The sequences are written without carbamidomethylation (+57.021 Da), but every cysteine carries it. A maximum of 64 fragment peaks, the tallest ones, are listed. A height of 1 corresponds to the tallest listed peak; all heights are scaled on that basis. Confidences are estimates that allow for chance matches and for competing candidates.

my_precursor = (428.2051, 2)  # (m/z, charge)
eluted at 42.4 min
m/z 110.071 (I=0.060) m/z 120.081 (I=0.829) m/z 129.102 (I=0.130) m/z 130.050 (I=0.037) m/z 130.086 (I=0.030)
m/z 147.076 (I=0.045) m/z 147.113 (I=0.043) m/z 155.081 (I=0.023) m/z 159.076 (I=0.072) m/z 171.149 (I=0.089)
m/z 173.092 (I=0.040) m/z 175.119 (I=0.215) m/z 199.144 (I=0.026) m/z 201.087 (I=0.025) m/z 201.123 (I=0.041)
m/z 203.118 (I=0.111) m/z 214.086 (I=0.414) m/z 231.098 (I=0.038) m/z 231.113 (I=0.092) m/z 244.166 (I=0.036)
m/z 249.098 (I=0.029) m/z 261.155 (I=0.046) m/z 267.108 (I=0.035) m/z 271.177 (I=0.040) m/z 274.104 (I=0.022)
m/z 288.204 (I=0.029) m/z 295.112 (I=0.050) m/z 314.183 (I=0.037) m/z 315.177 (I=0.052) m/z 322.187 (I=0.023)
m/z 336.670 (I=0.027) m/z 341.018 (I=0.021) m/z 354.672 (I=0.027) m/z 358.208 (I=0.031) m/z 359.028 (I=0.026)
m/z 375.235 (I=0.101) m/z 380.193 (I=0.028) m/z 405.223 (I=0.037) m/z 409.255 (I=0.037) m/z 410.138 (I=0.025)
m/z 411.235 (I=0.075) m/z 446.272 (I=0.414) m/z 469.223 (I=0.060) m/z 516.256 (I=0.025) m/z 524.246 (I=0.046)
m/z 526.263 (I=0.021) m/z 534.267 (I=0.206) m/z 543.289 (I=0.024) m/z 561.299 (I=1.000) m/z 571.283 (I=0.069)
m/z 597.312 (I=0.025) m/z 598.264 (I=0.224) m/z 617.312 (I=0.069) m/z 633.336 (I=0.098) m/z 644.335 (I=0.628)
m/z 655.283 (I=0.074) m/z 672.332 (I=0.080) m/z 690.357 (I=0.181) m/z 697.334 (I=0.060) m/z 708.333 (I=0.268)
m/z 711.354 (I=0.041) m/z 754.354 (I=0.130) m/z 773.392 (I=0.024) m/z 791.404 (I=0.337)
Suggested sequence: FM[+15.9949]DASLR
Chance of being right: 99%
Modified residues: oxidation on M2; Chemical formula: C36H58N10O12S; Calculated monoisotopic mass: 854.3956 Da; Backbone bonds with an ion: 6 of 6; Neutral mass: 854.396 Da; Residues whose order the peaks leave open: none
Fragment ions: 561.299 [y5+] | 120.081 [imm. F] | 644.335 [y6-CH4SO+] | 446.272 [y4+] | 708.333 [y6+] | 175.119 [y1+] | 375.235 [y3+] | 231.113 [b2-CH4SO+] | 159.076 [int. AS] | 295.112 [b2+] | 201.123 [int. SL] | 271.177 [y2-NH3+] | 358.208 [y3-NH3+] | 288.204 [y2+] | 354.672 [y6++] | 410.138 [b3+] | 543.289 [y5-H2O+] | 274.104 [int. DAS]

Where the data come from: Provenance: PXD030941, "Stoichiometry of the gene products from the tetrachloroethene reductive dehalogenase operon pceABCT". The enzyme used for digestion was trypsin. Recorded on Orbitrap Exploris 480.